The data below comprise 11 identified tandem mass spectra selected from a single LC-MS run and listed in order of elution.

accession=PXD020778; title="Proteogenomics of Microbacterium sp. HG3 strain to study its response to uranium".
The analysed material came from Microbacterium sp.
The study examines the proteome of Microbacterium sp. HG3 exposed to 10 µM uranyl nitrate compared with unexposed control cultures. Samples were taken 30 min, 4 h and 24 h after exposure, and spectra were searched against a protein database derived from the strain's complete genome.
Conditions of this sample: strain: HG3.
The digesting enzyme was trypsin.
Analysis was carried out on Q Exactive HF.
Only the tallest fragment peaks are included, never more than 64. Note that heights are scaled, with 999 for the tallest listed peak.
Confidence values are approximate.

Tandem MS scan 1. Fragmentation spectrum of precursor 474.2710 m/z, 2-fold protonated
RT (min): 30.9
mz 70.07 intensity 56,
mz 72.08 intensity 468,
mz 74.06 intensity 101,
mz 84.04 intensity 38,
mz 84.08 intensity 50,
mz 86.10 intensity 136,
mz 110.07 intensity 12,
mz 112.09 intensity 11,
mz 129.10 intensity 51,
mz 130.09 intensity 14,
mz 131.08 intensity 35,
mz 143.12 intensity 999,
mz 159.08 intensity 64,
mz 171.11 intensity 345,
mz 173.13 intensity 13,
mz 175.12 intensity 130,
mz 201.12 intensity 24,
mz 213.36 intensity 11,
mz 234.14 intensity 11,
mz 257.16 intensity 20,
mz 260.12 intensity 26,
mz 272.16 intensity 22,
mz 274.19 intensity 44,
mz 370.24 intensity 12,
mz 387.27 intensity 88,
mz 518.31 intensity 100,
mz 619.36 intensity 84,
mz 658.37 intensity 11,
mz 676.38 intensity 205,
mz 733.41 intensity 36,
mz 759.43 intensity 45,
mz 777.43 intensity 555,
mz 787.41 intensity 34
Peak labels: {"y1+": 175.12, "y2+": 274.19, "y3+": 387.27, "y4+": 518.31, "y5+": 619.36, "y6+": 676.38, "y7+": 777.43, "b2+": 171.11, "b3+": 272.16, "y2-NH3+": 257.16, "y3-NH3+": 370.24, "y6-H2O+": 658.37, "y7-H2O+": 759.43, "a2+": 143.12, "int TG-CO": 131.08, "int TG": 159.08, "int VT-CO": 173.13, "int VT": 201.12, "int TGT": 260.12, "immonium V": 72.08, "immonium T": 74.06, "immonium L/I": 86.10, "immonium R-NH3": 112.09}
Suggested sequence: AVTGTMLVR
Confidence: confident, 99%
Formula: C40H74N12O12S; Calculated monoisotopic mass: 946.5270 Da; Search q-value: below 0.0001

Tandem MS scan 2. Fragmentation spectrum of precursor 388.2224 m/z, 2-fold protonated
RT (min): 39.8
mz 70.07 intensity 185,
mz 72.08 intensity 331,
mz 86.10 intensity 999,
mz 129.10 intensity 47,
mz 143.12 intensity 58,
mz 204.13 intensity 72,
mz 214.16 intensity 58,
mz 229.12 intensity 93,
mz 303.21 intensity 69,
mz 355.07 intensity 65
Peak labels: {"y2+": 204.13, "y3+": 303.21, "b2+": 229.12, "y1-H2O+": 129.10, "immonium V": 72.08, "immonium L/I": 86.10}
Suggested sequence: IDIMVGK
Confidence: confident, 98%
Formula: C34H62N8O10S; Calculated monoisotopic mass: 774.4310 Da; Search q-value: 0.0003

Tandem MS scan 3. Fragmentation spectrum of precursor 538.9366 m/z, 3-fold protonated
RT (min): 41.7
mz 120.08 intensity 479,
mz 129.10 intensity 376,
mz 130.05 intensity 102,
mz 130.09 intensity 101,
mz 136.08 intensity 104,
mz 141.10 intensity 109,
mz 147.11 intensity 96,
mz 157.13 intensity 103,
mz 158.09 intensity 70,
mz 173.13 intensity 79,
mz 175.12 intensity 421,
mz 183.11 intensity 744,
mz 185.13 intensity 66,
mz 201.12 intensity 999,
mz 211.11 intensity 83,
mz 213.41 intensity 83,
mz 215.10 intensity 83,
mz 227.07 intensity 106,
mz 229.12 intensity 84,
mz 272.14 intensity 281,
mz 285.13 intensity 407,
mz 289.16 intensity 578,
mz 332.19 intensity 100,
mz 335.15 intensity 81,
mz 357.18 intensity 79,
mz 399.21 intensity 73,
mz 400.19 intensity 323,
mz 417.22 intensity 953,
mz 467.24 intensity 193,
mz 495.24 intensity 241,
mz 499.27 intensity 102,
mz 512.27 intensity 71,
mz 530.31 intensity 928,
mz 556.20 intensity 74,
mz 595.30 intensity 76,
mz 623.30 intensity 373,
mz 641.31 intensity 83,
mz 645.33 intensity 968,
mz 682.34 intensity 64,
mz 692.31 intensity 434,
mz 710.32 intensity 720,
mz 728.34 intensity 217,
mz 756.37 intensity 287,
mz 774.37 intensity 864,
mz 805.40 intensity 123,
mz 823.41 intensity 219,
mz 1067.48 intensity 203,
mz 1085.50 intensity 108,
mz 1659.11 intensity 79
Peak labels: {"y1+": 175.12, "y2+": 289.16, "y3+": 417.22, "y4+": 530.31, "y5+": 645.33, "y6+": 774.37, "b2+": 229.12, "b5+": 641.31, "b6+": 728.34, "b9+": 1085.50, "y1-NH3+": 158.09, "y2-NH3+": 272.14, "y3-H2O+": 399.21, "y3-NH3+": 400.19, "y6-H2O+": 756.37, "b2-H2O+": 211.11, "b4-H2O+": 495.24, "b5-H2O+": 623.30, "b6-H2O+": 710.32, "b7-H2O+": 823.41, "b9-H2O+": 1067.48, "a2+": 201.12, "int FH": 285.13, "int DLQ": 357.18, "immonium F": 120.08}
Suggested sequence: EVFHQSLEDLQNR
Confidence: confident, 99%
Formula: C69H107N21O24; Calculated monoisotopic mass: 1613.7798 Da; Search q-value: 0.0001

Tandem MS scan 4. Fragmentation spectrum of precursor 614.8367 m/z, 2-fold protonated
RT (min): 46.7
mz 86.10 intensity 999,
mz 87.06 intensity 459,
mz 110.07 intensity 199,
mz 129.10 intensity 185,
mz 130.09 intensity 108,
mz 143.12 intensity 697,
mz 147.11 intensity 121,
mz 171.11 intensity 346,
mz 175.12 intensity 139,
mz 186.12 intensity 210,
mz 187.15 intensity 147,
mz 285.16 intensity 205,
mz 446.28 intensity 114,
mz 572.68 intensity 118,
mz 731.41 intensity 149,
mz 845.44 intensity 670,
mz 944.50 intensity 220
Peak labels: {"y1+": 175.12, "y4+": 446.28, "y7+": 731.41, "y8+": 845.44, "y9+": 944.50, "b2+": 171.11, "b3+": 285.16, "a2+": 143.12, "immonium L/I": 86.10, "immonium N": 87.06}
Suggested sequence: GLNVNDAVTAVR
Confidence: confident, 99%
Formula: C51H89N17O18; Calculated monoisotopic mass: 1227.6571 Da; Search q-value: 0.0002

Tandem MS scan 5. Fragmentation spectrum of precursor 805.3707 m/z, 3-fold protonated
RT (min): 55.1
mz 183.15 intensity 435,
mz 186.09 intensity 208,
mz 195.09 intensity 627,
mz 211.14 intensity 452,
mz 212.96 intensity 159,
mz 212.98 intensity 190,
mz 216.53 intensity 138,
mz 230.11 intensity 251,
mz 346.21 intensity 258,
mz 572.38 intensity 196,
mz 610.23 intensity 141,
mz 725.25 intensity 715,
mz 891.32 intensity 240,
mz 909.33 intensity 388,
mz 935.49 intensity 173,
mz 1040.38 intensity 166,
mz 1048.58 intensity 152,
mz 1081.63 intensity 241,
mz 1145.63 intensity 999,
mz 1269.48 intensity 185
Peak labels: {"y3+": 346.21, "y5+": 572.38, "y8+": 935.49, "y9+": 1048.58, "y10+": 1145.63, "b2+": 195.09, "b7+": 725.25, "b9+": 909.33, "b10+": 1040.38, "b12+": 1269.48, "y10-CH4SO+": 1081.63, "b9-H2O+": 891.32, "int PL-CO": 183.15, "int PL": 211.14, "int TQ": 230.11}
Suggested sequence: GHNEGDDPSMTQPLM[+15.9949]TDLIQAK
Confidence: fairly confident, 90%
Formula: C99H160N28O38S2; Calculated monoisotopic mass: 2413.0890 Da; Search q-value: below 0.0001

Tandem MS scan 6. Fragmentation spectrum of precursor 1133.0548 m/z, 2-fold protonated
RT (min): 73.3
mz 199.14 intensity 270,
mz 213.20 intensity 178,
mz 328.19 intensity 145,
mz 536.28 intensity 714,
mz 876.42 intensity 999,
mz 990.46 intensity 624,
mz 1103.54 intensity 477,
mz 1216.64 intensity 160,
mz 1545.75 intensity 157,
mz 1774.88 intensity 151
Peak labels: {"y4+": 536.28, "y7+": 876.42, "y8+": 990.46, "y9+": 1103.54, "y10+": 1216.64, "y13+": 1545.75, "y16+": 1774.88, "b2+": 199.14, "b3+": 328.19}
Suggested sequence: VVEYGTADDVILNPQDPYTR
Confidence: fairly confident, 90%
Formula: C100H153N25O35; Calculated monoisotopic mass: 2264.0961 Da; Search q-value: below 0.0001

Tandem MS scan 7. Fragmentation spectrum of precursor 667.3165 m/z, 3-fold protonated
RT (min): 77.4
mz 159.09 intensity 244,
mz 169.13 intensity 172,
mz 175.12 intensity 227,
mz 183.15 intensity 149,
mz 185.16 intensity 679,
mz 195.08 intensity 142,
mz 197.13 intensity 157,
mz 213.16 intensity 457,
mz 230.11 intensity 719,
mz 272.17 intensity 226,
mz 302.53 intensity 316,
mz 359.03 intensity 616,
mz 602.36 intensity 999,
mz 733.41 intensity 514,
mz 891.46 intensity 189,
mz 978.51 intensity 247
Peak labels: {"y1+": 175.12, "y6+": 602.36, "y7+": 733.41, "y9+": 891.46, "y10+": 978.51, "b2+": 213.16, "a2+": 185.16}
Suggested sequence: IVFAC[+57.0215]DAGMGSSAMGASVLR
Confidence: fairly confident, 90%
Formula: C83H138N24O27S3; Calculated monoisotopic mass: 1998.9325 Da; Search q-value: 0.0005

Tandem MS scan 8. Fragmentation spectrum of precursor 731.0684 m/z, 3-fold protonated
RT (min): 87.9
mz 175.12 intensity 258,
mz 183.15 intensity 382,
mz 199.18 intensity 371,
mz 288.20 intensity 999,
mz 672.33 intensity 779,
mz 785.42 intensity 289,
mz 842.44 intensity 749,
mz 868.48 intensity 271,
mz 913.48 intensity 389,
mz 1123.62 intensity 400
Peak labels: {"y1+": 175.12, "y2+": 288.20, "y6+": 672.33, "y7+": 785.42, "y8+": 842.44, "y9+": 913.48, "y11+": 1123.62, "b9+": 868.48}
Suggested sequence: GLYHVLGGAISPIAGIGPDDLR
Confidence: fairly confident, 90%
Formula: C99H159N27O29; Calculated monoisotopic mass: 2190.1797 Da; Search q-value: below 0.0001

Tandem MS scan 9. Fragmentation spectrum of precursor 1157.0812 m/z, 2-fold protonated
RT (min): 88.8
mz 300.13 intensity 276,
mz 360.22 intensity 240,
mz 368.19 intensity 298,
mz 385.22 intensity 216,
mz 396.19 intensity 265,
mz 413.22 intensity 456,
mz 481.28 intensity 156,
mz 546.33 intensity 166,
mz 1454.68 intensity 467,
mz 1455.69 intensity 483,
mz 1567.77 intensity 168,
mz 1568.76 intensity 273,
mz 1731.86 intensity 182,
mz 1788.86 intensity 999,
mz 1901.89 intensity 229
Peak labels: {"y3+": 360.22, "y5+": 546.33, "y14+": 1454.68, "y15+": 1567.77, "b4+": 300.13, "b5+": 413.22, "b5-NH3+": 396.19, "a5+": 385.22, "y14+ isotope": 1455.69}
Suggested sequence: GGQGLIGYIDSSQAADFSSVNVK
Confidence: fairly confident, 90%
Formula: C100H157N27O36; Calculated monoisotopic mass: 2312.1285 Da; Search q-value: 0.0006

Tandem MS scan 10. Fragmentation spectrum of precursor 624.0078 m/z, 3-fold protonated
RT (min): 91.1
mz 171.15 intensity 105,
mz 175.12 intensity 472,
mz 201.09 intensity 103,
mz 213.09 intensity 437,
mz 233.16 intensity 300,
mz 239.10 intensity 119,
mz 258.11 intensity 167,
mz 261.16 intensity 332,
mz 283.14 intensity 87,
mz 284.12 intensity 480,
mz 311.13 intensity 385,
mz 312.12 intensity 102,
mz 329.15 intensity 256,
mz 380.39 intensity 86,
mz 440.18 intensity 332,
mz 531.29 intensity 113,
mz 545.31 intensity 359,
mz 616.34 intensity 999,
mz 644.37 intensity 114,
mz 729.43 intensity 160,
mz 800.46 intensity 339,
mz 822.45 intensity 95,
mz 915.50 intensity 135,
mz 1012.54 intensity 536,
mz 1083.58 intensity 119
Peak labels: {"y1+": 175.12, "y4+": 545.31, "y5+": 616.34, "y6+": 729.43, "y7+": 800.46, "y8+": 915.50, "y9+": 1012.54, "y10+": 1083.58, "b2+": 261.16, "a2+": 233.16, "int AE": 201.09, "int PD": 213.09, "int EQ": 258.11, "int APD": 284.12, "int AEQ-H2O": 311.13, "int AEQ": 329.15}
Suggested sequence: FLVVDAAAAPDAIAEQIR
Confidence: confident, 99%
Formula: C84H136N22O26; Calculated monoisotopic mass: 1868.9996 Da; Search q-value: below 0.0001

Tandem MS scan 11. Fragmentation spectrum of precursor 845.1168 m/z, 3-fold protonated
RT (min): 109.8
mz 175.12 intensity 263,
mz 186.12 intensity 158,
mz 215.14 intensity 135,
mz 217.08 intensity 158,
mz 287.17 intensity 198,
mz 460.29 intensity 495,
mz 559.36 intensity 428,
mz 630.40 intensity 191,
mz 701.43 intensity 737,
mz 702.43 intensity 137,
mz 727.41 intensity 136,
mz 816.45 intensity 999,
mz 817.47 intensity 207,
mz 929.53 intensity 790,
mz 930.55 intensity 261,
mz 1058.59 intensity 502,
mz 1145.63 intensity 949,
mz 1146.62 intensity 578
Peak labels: {"y1+": 175.12, "y4+": 460.29, "y5+": 559.36, "y6+": 630.40, "y7+": 701.43, "y8+": 816.45, "y9+": 929.53, "y10+": 1058.59, "y11+": 1145.63, "b3+": 287.17, "b7+": 727.41, "int GK": 186.12, "int TL": 215.14, "int SE": 217.08}
Suggested sequence: TGKPMIVSTGMATLSEIDAAVTAIR
Confidence: fairly confident, 90%
Formula: C108H189N29O36S2; Calculated monoisotopic mass: 2532.3291 Da; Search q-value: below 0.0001